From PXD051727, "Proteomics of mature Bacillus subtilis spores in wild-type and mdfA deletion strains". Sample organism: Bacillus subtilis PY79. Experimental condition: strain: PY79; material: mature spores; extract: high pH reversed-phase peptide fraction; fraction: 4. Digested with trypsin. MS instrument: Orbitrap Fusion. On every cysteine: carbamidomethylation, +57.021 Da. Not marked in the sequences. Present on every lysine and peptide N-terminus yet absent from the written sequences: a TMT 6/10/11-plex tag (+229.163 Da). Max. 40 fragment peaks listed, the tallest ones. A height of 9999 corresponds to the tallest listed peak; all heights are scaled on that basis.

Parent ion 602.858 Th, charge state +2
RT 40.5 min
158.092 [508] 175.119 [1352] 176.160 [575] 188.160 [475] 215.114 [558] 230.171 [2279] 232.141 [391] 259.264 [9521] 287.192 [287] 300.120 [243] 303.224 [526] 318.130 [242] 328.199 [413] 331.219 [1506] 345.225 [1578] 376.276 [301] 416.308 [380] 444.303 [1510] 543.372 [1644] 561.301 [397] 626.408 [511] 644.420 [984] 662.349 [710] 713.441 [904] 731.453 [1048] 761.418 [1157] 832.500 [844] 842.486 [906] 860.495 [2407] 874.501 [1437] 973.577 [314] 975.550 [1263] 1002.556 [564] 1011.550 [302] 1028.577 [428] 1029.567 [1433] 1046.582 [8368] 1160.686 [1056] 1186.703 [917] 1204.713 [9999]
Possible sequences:
1. TIVTSEIGR (confident)
Molecular formula: C49[13C]4H94N13[15N]O17
Calculated mass: 1203.7026 Da
Bonds covered: 8 of 8
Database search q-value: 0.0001
Organism: Bacillus subtilis
Residues whose order the peaks leave open: none
Fragment annotation:
precursor 1204.713
b6 860.495
tag ion 230.171
b3 543.372
y3 345.225
b2 444.303
b1 331.219
y8 874.501
y1 175.119
y7 761.418
b5 731.453
b4 644.420
b6-H2O 842.486
b5-H2O 713.441
a6 832.500
y6 662.349
y2-NH3 215.114
a1 303.224
b4-H2O 626.408
y1-NH3 158.092
y3-NH3 328.199
y5 561.301
y2 232.141
a2 416.308
b7 973.577
internal TSE-H2O 300.120
internal TSE 318.130